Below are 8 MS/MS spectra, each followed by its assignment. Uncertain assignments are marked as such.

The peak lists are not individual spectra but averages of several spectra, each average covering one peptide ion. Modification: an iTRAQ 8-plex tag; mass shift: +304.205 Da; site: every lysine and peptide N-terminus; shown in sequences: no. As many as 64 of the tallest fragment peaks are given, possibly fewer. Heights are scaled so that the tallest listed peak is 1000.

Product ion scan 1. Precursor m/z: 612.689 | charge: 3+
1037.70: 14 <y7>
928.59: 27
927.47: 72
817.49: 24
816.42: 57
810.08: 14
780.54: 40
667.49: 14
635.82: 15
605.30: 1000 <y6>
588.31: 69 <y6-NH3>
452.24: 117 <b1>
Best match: FIAYKPPSFTG
Est. probability: 0.90
Modifications: only the fixed ones | From protein: Ribulose bisphosphate carboxylase small subunit 1A, chloroplastic (RBCS-1A, P10795) | Taxon: Arabidopsis thaliana

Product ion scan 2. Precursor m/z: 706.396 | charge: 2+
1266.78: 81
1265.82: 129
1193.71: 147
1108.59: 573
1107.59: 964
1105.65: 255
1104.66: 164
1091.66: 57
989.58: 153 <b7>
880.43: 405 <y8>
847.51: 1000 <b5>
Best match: NLLSDAAFTR
Est. probability: 0.90
Modifications: only the fixed ones | From protein: Protein REDUCED CHLOROPLAST COVERAGE 1 (REC1, F4HS99) | Taxon: Arabidopsis thaliana

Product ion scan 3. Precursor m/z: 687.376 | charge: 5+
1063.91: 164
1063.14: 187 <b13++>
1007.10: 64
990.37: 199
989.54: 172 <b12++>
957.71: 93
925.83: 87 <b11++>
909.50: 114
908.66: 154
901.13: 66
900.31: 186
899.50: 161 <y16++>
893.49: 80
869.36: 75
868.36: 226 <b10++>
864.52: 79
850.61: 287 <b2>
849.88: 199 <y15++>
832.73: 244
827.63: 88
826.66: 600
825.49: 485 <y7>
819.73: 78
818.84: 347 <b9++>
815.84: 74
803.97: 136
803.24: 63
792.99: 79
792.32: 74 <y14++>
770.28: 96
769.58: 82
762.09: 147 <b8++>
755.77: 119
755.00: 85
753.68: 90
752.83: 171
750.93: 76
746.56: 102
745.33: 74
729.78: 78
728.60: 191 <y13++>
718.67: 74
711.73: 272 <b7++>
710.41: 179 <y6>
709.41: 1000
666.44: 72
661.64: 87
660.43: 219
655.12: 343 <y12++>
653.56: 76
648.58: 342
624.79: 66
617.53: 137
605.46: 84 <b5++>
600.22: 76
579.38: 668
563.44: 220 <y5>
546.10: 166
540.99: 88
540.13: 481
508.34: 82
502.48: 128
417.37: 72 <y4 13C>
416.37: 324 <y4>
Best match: IKDEDIVTLVDQFPGQ(deam)SIDFFGALR
Est. probability: 0.98
Modifications: deamidation on Q16 | From protein: Ribulose bisphosphate carboxylase/oxygenase activase, chloroplastic (RCA, P10896) | Taxon: Arabidopsis thaliana

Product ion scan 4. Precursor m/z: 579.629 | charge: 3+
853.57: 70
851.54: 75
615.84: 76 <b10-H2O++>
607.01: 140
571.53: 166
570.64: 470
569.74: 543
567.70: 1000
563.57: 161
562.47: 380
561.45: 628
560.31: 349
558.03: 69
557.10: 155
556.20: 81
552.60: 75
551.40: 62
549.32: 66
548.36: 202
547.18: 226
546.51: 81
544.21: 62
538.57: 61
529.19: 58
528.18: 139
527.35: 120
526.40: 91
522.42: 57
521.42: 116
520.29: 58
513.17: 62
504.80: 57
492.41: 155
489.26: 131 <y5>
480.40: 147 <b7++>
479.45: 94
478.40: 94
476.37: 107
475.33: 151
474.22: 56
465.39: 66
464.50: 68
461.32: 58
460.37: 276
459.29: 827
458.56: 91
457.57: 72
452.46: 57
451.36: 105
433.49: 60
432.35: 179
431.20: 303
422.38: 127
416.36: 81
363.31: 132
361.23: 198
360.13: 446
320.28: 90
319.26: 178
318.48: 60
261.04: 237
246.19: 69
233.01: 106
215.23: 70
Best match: VTQGDGPTTSGAADR
Est. probability: 0.90
Modifications: only the fixed ones | From protein: Ribonuclease TUDOR 1 (TSN1, Q8VZG7) | Taxon: Arabidopsis thaliana

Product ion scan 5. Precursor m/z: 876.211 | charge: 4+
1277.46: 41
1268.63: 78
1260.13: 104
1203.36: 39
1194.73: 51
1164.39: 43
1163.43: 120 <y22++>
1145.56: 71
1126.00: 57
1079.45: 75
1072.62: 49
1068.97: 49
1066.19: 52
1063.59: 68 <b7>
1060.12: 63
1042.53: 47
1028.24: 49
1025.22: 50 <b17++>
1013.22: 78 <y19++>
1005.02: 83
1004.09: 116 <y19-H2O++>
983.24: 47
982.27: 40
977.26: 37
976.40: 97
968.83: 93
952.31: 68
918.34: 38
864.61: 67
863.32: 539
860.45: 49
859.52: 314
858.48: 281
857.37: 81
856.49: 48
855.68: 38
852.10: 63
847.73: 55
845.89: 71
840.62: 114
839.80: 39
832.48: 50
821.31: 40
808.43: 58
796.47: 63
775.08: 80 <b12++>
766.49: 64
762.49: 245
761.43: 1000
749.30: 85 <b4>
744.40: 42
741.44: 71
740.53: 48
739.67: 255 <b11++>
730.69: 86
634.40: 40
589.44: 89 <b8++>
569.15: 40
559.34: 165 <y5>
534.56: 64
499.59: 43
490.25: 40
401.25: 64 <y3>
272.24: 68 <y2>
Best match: TLTESLNNGNEATAQEALELLIELAGTEPR
Est. probability: 0.90
Modifications: only the fixed ones

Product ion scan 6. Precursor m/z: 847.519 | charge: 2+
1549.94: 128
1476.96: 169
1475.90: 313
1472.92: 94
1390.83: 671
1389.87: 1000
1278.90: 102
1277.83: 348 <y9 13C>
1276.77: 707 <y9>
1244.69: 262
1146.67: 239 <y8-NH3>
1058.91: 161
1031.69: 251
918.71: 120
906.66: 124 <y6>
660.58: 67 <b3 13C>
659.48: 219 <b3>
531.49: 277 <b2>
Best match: ILQEEIGGVK
Est. probability: 0.90
Modifications: only the fixed ones | From protein: Eukaryotic translation initiation factor 3 subunit I (TIF3I1, Q38884) | Taxon: Arabidopsis thaliana

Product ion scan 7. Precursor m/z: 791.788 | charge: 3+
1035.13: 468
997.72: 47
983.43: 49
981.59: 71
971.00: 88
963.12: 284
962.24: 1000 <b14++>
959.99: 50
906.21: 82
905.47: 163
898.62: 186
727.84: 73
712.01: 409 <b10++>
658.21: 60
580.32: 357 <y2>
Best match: ALLQHLEAELEELEK
Est. probability: 0.60

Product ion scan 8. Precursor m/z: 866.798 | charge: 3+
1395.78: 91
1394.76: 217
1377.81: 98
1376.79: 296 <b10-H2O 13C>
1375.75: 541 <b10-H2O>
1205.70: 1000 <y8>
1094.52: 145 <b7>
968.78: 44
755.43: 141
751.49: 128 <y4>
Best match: VVEDMSELSVPELDSNVK
Est. probability: 0.60

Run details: The sample was sourced from Arabidopsis thaliana. MS/MS fragmentation: CID. Fragments were measured at unit resolution, so match them within 0.5 m/z.